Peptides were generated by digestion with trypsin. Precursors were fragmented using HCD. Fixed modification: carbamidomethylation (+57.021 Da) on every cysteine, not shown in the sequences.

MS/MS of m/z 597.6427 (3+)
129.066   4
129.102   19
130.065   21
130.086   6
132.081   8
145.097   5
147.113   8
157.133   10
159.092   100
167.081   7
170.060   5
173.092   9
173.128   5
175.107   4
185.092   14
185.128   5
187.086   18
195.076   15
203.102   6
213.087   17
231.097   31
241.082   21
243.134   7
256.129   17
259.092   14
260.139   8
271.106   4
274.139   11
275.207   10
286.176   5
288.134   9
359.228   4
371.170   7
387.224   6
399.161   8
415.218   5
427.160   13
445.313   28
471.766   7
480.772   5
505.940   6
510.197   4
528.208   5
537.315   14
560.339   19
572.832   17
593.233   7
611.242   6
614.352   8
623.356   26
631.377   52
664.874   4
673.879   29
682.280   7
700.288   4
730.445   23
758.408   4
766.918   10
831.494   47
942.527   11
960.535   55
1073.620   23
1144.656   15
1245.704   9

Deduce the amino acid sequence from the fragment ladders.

With a charge of 3+, the precursor at m/z 597.6427 amounts to 1789.906 Da as a neutral molecule.

Series: y; read from: C-terminus; start: water plus a proton (19.018):
y1 147.113: +128.095 = K
y2 275.207: +128.094 = K
y4 445.313: +170.106 = a gap that fits A + V, or G + L/I (order open)
y5 560.339: +115.026 = D
y6 631.377: +71.038 = A
y7 730.445: +99.068 = V
y8 831.494: +101.049 = T
y9 960.535: +129.041 = perhaps E
y10 1073.620: +113.085 = L/I
y11 1144.656: +71.036 = A
y12 1245.704: +101.048 = T
Final y -> MH+: 545.21 = a gap, left open

Sequence with mass gaps: (545.21 Da)TAL(129.041 Da)TVAD(170.106 Da)KK. Mass does not tell L from I, so L stands for either.

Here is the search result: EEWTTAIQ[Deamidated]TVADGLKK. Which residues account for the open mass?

EEWT accounts for the 545.21 gap (calc. 545.212).
Q[Deamidated] accounts for the 129.041 gap (calc. 129.043).
GL accounts for the 170.106 gap (calc. 170.106).
Calculated mass 1789.910 Da; observed 1789.906 Da.

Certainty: 0.99
Interpreted peaks: {"147.113": "y(1)", "275.207": "y(2)", "445.313": "y(4)", "560.339": "y(5)", "631.377": "y(6)", "730.445": "y(7)", "831.494": "y(8)", "960.535": "y(9)", "480.772": "y(9)++", "1073.620": "y(10)", "537.315": "y(10)++", "1144.656": "y(11)", "572.832": "y(11)++", "1245.704": "y(12)", "623.356": "y(12)++", "673.879": "y(13)++", "766.918": "y(14)++", "259.092": "b(2)", "129.102": "y(1)-H2O", "130.086": "y(1)-NH3", "614.352": "y(6)-NH3", "942.527": "y(9)-H2O", "471.766": "y(9)-H2O++", "664.874": "y(13)-H2O++", "758.408": "y(14)-NH3++", "241.082": "b(2)-H2O", "427.160": "b(3)-H2O", "528.208": "b(4)-H2O", "700.288": "b(6)-H2O", "231.097": "a(2)", "145.097": "internal TA-CO", "157.133": "internal AI-CO", "173.092": "internal TA", "175.107": "internal TT-CO", "185.092": "internal TT-H2O", "185.128": "internal AI", "203.102": "internal TT", "243.134": "internal IQ[Deamidated]", "256.129": "internal TTA-H2O", "260.139": "internal WT-CO", "274.139": "internal TTA", "286.176": "internal TAI", "288.134": "internal WT", "387.224": "internal TTAI", "415.218": "internal TAIQ[Deamidated]", "159.092": "immonium W"}